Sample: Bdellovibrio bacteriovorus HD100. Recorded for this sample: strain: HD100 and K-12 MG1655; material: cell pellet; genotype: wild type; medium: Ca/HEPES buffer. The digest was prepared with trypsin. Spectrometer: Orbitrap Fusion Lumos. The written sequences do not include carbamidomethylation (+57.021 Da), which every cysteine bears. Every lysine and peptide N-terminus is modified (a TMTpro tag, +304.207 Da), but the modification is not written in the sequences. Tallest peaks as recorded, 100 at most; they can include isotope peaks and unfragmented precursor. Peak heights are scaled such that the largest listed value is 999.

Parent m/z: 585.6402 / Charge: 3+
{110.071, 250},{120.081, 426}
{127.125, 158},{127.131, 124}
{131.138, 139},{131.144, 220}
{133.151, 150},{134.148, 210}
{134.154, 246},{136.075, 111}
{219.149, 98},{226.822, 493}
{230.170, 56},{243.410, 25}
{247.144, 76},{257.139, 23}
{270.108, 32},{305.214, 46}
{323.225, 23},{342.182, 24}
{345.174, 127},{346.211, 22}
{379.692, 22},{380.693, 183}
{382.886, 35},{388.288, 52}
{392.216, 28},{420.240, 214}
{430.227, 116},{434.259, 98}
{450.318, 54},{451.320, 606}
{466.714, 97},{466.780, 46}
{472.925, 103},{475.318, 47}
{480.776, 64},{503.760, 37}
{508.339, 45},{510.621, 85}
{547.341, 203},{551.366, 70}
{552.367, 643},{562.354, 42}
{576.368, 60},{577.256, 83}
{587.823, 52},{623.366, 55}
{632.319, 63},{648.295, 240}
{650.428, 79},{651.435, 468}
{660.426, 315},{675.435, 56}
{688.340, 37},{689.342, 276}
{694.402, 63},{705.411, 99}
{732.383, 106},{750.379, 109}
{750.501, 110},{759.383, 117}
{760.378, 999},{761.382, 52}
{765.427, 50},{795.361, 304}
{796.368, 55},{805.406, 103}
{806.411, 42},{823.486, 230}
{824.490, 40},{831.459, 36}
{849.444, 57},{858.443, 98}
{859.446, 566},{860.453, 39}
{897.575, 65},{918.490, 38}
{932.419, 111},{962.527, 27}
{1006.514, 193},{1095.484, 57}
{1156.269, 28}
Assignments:
y5 577.256
y6 648.295
y7 795.361
y8 932.419
y8^2 466.714
y9 1095.484
b1 434.259
b2 547.341
b3 660.426
b4 823.486
b5^2 480.776
imm(H) 110.071
imm(F) 120.081
imm(Y) 136.075
whole tag 305.214
reporter ion 127.125
reporter ion 127.131
reporter ion 131.138
reporter ion 131.144
reporter ion 133.151
reporter ion 134.148
reporter ion 134.154
y7+i 796.368
b4+i 824.490
Best hit: ELLYHFASEADR
Estimated probability: 99%
Mods: only the fixed ones
Chemical formula: C73[13C]7H120N18[15N]2O24
Theoretical neutral mass: 1753.8960 Da
Mass error: +1.6 ppm
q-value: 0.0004
From protein: Adventurous gliding motility protein U (Bd0417, Q6MQP3)
Measured neutral mass: 1753.899 Da
Residues the ladder does not order: S8-R12